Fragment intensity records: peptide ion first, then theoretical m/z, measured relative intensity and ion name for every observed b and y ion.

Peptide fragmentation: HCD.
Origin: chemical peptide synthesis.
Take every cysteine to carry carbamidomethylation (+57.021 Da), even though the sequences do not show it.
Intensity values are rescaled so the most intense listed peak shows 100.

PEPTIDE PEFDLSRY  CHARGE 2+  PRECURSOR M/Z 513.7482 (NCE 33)
182.081 1 y1
227.103 46 b2
338.182 2 y2
374.171 3 b3
423.211 2 b7^2
425.214 11 y3
489.198 6 b4
538.298 40 y4
602.282 2 b5
653.325 29 y5
800.394 100 y6
929.436 70 y7

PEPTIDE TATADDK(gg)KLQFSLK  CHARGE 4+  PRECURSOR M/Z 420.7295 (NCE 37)
147.113 90 y1
173.092 100 b2
260.197 40 y2
274.140 5 b3
347.229 58 y3
494.297 60 y4
553.340 4 y8^2
610.854 6 y9^2
622.356 27 y5
668.367 8 y10^2
703.886 6 y11^2
735.440 39 y6
863.535 9 y7

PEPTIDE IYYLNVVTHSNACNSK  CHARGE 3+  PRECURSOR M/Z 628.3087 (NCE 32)
147.113 33 y1
234.145 44 y2
277.155 100 b2
348.188 13 y3
440.218 22 b3
459.198 18 y8^2
508.218 20 y4
509.722 22 y9^2
559.256 36 y10^2
579.255 13 y5
608.791 13 y11^2
665.812 44 y12^2
693.298 18 y6
722.354 56 y13^2
780.331 58 y7
803.886 73 y14^2
885.417 22 y15^2
917.389 53 y8
1018.437 89 y9
1117.505 60 y10
1216.574 11 y11

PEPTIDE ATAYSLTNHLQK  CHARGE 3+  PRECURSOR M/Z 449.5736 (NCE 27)
147.113 26 y1
173.092 67 b2
244.129 2 b3
275.171 13 y2
370.706 8 y6^2
388.255 12 y3
427.248 22 y7^2
470.764 80 y8^2
480.233 4 b9^2
525.314 12 y4
552.296 100 y9^2
587.814 74 y10^2
638.338 16 y11^2
639.357 23 y5
740.405 59 y6
853.489 26 y7
940.521 69 y8
1103.584 6 y9

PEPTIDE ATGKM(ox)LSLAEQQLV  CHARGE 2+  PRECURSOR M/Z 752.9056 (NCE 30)
118.086 18 y1
173.092 21 b2
231.170 65 y2
353.184 24 b7^2
358.208 13 b4
359.229 29 y3
409.726 11 b8^2
445.244 27 b9^2
505.244 15 b5
509.766 46 b10^2
573.795 77 b11^2
618.328 55 b6
637.824 100 b12^2
694.366 33 b13^2
705.360 37 b7
717.387 9 y13^2
818.444 81 b8
889.481 96 b9
1018.524 78 b10
1146.582 45 b11
1147.603 14 y10
1274.641 30 b12

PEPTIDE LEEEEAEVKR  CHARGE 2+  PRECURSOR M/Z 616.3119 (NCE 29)
175.119 15 y1
243.134 64 b2
301.685 2 y5^2
303.214 7 y2
366.206 2 y6^2
372.177 15 b3
402.282 12 y3
430.727 4 y7^2
495.249 39 y8^2
501.219 6 b4
531.325 16 y4
559.770 38 y9^2
602.362 39 y5
630.262 3 b5
701.299 2 b6
731.405 40 y6
830.341 2 b7
860.447 48 y7
929.410 1 b8
989.490 100 y8
1118.532 20 y9

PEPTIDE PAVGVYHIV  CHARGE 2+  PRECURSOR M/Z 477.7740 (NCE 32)
118.086 2 y1
169.097 100 b2
231.170 11 y2
268.166 16 b3
325.187 13 b4
362.692 52 b7^2
368.229 36 y3
419.235 7 b8^2
424.255 17 b5
531.293 15 y4
587.319 33 b6
630.361 3 y5
687.382 23 y6
724.378 22 b7
786.451 22 y7
857.488 21 y8

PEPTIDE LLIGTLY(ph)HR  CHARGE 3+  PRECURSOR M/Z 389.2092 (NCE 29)
175.119 23 y1
227.175 33 b2
278.107 4 y3^2
312.178 19 y2
334.649 19 y4^2
385.173 27 y5^2
413.684 52 y6^2
470.226 21 y7^2
555.208 55 y3
668.292 41 y4
769.339 18 y5
826.361 100 y6

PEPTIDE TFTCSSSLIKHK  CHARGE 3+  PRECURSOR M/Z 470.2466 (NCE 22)
147.113 2 y1
249.123 15 b2
284.172 1 y2
350.171 1 b3
450.269 2 y8^2
525.351 1 y4
530.284 8 y9^2
580.808 100 y10^2
631.814 2 b11^2
654.342 8 y11^2
899.531 2 y8

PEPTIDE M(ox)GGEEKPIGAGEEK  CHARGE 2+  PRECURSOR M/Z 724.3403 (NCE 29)
147.113 14 y1
205.064 14 b2
262.086 7 b3
276.155 21 y2
391.128 17 b4
405.198 2 y3
462.219 14 y4
464.759 2 y9^2
520.171 19 b5
529.280 2 y10^2
533.257 6 y5
586.766 3 b12^2
590.278 32 y6
622.312 12 y12^2
648.266 10 b6
650.823 10 y13^2
703.362 5 y7
745.319 1 b7
800.415 100 y8
858.403 9 b8
915.424 2 b9
928.510 20 y9
986.461 5 b10
1043.483 2 b11
1057.552 14 y10
1172.525 12 b12
1186.595 4 y11
1243.616 4 y12
1300.638 5 y13
1301.568 8 b13

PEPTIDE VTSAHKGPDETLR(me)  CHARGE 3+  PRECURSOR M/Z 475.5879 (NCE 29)
189.135 4 y1
201.123 15 b2
372.698 2 y6^2
401.209 2 y7^2
403.266 5 y3
465.256 12 y8^2
532.309 9 y4
533.786 40 y9^2
569.304 21 y10^2
612.820 100 y11^2
647.336 4 y5
663.344 81 y12^2
744.389 10 y6
801.410 58 y7
929.505 21 y8

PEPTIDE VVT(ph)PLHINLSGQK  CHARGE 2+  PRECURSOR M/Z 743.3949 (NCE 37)
147.113 41 y1
199.144 24 b2
275.171 6 y2
332.193 26 y3
380.158 20 b3
419.225 37 y4
448.751 62 y8^2
505.293 7 y9^2
532.309 15 y5
553.819 40 y10^2
646.352 63 y6
727.354 6 b6
759.436 59 y7
896.495 100 y8
1009.579 22 y9
1106.632 48 y10

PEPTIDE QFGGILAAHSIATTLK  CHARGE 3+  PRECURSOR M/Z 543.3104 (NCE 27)
147.113 9 y1
260.197 4 y2
276.134 5 b2
435.756 24 y8^2
471.274 15 y9^2
506.793 51 y10^2
533.329 7 y5
563.335 100 y11^2
619.877 15 y12^2
646.413 6 y6
648.388 17 y13^2
676.898 89 y14^2
733.445 23 y7
741.409 3 b15^2
750.433 14 y15^2
870.504 12 y8
941.541 8 y9
1012.579 6 y10
1125.663 1 y11

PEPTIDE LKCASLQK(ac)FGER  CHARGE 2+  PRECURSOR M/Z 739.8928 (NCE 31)
175.119 10 y1
242.186 12 b2
361.183 7 y3
402.217 14 b3
473.254 2 b4
508.251 11 y4
619.303 2 y10^2
678.357 13 y5
683.351 31 y11^2
806.416 15 y6
919.500 16 y7
1006.532 38 y8
1077.569 45 y9
1237.599 100 y10